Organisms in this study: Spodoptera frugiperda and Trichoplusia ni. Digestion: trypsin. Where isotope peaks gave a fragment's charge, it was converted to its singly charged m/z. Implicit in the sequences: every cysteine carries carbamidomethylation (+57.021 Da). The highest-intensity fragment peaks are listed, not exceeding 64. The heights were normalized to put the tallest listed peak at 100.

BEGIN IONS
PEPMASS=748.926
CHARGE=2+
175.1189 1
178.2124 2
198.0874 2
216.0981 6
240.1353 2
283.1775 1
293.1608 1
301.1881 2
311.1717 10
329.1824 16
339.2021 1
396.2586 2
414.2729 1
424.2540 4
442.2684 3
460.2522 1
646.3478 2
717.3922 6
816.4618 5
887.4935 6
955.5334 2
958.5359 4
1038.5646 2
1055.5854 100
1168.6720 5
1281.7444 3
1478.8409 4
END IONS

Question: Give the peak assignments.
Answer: 175.12 [y1], 460.25 [y4], 646.35 [y6], 717.39 [y7], 816.46 [y8], 887.49 [y9], 958.54 [y10], 1055.59 [y11], 1168.67 [y12], 1281.74 [y13], 216.10 [b2], 329.18 [b3], 442.27 [b4], 1038.56 [y11-NH3], 198.09 [b2-H2O], 311.17 [b3-H2O], 424.25 [b4-H2O], 301.19 [a3], 414.27 [a4], 240.14 [int PAA], 339.20 [int PAAV]

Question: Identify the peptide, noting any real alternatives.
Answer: QSLLPAAVASVVGER (very high, 99%)

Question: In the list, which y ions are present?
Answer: y1, y4, y6, y7, y8, y9, y10, y11, y12 and y13.

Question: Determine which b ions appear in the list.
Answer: b2, b3 and b4.